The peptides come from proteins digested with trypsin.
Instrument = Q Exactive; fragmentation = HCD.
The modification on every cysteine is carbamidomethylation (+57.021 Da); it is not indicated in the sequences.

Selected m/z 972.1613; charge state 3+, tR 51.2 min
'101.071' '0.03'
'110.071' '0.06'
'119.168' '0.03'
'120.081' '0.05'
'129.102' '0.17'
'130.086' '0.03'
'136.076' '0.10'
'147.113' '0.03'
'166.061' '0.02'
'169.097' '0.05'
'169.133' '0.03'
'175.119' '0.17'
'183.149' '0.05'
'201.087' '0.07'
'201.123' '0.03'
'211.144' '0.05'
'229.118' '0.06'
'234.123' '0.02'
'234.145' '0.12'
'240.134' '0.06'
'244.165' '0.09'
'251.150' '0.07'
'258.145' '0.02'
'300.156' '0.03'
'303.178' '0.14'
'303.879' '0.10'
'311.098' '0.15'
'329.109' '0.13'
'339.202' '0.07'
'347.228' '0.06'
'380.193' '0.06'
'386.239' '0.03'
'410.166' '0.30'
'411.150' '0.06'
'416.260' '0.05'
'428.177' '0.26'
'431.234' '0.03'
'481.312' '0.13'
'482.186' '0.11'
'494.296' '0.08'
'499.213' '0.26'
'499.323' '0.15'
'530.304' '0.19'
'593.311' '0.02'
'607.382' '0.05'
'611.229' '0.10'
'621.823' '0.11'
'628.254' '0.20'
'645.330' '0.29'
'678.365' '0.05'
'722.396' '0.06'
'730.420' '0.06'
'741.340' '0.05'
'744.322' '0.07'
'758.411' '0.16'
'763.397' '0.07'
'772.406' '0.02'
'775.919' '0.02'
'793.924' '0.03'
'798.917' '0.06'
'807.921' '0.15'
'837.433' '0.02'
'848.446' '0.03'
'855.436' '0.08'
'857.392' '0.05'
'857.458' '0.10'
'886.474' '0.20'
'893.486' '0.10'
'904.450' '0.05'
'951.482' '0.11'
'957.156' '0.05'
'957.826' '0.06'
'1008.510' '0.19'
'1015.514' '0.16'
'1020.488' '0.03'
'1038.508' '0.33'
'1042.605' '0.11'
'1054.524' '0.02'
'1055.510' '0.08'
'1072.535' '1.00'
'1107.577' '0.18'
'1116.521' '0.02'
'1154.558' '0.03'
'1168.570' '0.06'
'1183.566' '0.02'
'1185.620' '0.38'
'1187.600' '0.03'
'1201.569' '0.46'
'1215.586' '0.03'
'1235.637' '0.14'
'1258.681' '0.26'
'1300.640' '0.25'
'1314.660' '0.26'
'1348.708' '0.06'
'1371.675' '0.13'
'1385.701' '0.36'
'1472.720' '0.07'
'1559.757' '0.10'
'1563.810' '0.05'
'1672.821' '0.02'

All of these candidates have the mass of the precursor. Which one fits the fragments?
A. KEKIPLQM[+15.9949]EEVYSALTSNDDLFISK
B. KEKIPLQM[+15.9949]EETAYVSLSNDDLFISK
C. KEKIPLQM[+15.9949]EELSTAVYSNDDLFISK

KEKIPLQM[+15.9949]EELSTAVYSNDDLFISK, listed as C.

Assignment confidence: firm
Interpreted peaks: y10 at 1201.569 | y9 at 1038.508 | y11 at 1300.640 | y1-H2O at 129.102 | b4 at 499.323 | b14++ at 807.921 | b4-H2O at 481.312 | y12 at 1371.675 | y2 at 234.145 | b10++ at 621.823 | y8 at 951.482 | y14 at 1559.757 | Imm-Y at 136.076 | b15++ at 857.458 | y4 at 494.296 | PLQ internal at 339.202 | b13-H2O++ at 763.397 | y13 at 1472.720 | PLQM[+15.9949]EE internal at 744.322 | b14-H2O++ at 798.917 | y3 at 347.228 | b2-H2O at 240.134 | y5 at 607.382 | b11++ at 678.365 | Imm-F at 120.081 | y1 at 147.113 | b20++ at 1154.558 | b3 at 386.239 | b15-H2O++ at 848.446 | y1-NH3 at 130.086 | Imm-Q at 101.071 | y7 at 837.433 | y10-H2O at 1183.566 | b2 at 258.145 | b13++ at 772.406